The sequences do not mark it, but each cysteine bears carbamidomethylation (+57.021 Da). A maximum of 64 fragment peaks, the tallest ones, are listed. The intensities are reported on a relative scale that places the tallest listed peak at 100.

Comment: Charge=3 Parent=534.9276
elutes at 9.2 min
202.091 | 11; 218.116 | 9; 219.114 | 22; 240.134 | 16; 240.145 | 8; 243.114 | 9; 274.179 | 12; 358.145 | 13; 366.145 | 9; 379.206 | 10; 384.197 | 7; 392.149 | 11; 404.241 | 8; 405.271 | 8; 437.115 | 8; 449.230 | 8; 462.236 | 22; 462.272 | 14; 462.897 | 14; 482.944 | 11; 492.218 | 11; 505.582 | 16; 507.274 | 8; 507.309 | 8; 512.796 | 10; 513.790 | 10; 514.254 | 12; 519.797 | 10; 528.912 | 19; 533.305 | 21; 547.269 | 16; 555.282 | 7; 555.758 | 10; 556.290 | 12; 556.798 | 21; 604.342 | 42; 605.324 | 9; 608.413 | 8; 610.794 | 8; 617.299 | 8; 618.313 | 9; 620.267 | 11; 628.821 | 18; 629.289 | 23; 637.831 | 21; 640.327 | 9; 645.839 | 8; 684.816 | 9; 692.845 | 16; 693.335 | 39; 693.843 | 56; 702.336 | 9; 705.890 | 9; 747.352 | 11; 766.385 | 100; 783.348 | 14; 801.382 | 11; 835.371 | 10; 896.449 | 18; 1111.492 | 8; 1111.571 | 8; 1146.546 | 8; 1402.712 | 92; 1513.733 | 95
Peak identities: YSK internal 379.206; y6++ 384.197; b4 492.218; y4 533.305; y9++ 556.290; y5 604.342; y10-H2O++ 628.821; y10++ 637.831; y11-H2O++ 692.845; y11-NH3++ 693.335; y12++ 766.385; y7 896.449; y9 1111.571; y11 1402.712; y12-H2O 1513.733
First choice: AEQYSKEYAEKEK (0.90)
Mods: none
Molecular formula: C70H107N17O26
Precursor mass error: +2.3 ppm
Cleavages seen: 8 of 12
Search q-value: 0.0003
Protein's organism: Arabidopsis thaliana
Measured neutral mass: 1601.761 Da
Order not fixed by the main ion series: S5-K6, E10-K13

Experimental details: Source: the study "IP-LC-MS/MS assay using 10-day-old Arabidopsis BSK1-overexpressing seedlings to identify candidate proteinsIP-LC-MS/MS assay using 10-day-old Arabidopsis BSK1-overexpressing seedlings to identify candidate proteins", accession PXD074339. Sample origin: Arabidopsis thaliana. Sample details: material: seedlings; time: 10 days; extract: anti-GFP immunoprecipitation. Proteolytic enzyme: trypsin. The instrument was timsTOF Pro, and the fragmentation method was CID.